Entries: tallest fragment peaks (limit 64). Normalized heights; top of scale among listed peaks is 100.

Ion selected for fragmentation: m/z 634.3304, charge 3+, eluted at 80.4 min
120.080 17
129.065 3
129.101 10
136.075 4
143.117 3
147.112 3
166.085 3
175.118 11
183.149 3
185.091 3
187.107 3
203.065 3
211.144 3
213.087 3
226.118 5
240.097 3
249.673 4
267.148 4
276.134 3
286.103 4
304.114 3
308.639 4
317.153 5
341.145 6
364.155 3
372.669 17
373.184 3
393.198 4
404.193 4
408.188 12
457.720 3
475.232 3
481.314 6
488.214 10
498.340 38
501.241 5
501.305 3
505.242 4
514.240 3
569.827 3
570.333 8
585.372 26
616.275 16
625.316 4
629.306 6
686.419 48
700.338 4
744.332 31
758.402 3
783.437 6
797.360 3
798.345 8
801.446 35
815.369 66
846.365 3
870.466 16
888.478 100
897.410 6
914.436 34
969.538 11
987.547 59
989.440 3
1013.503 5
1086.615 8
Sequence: DPQFQQAVVSDTSPLIR, 98%
Mods: none | Share of listed intensity explained: 84% | Neutral mass: 1899.969 Da
Interpreted peaks: 120.08 immonium F; 175.12 y1; 183.15 internal PL-28; 185.09 a2; 187.11 internal VS; 203.07 internal SD; 211.14 internal PL; 213.09 b2; 226.12 internal PQ; 249.67 y4^2; 276.13 internal QF; 286.10 internal SDT-18; 304.11 internal SDT; 341.15 b3; 373.18 internal PQF; 404.19 internal QFQ; 475.23 internal FQQA; 481.31 y4-17; 488.21 b4; 498.34 y4; 585.37 y5; 616.28 b5; 629.31 internal PQFQQ; 686.42 y6; 700.34 internal PQFQQA; 744.33 b6; 783.44 y7-18; 797.36 b7-18; 798.35 b7-17; 801.45 y7; 815.37 b7; 870.47 y8-18; 888.48 y8; 897.41 b8-17; 914.44 b8; 969.54 y9-18; 987.55 y9; 1013.50 b9; 1086.62 y10

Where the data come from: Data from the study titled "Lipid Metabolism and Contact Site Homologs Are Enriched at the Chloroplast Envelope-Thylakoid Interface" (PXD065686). Sample species: Lathyrus oleraceus. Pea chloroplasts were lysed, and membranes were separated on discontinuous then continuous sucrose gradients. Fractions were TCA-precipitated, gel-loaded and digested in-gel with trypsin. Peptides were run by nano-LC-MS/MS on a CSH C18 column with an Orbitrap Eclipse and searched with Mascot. Experimental condition: material: chloroplast membrane fraction; extract: sucrose gradient membrane fraction, in-gel tryptic digest. Proteolytic enzyme: trypsin. Mass spectrometer used: Orbitrap Eclipse.